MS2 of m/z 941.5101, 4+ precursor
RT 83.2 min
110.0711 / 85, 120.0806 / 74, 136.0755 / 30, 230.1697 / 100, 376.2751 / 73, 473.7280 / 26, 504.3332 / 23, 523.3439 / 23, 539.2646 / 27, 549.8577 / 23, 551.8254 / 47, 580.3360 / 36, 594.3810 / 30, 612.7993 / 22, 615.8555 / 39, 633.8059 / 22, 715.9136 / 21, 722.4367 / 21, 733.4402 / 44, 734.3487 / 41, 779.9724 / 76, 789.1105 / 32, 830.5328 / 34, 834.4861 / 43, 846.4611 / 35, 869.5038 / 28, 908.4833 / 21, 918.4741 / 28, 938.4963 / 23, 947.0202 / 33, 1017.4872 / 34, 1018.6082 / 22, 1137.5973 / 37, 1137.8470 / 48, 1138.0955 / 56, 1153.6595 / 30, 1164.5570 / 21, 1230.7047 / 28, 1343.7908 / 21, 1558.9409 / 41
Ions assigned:
376.28	y_1
1558.94	y_10
779.97	y_10(2+)
539.26	b_7(2+)
612.80	b_8(2+)
734.35	b_10(2+)
722.44	y_9-H2O(2+)
110.07	Imm-H
120.08	Imm-F
136.08	Imm-Y
230.17	intact tag
Proposed peptides: {"[+229.1629]-DYLMSTHFWGPVANWGLPIAAINDMK[+229.1629]K[+229.1629]": "uncertain"}

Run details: This one is from Mus musculus. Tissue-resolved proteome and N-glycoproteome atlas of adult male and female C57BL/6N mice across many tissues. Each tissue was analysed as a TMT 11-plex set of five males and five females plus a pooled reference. The sample: strain: C57BL/6N; sex: male and female mixed in TMT set. Cleaved with trypsin. Instrument used: Orbitrap Exploris 240. Fragmentation used: HCD.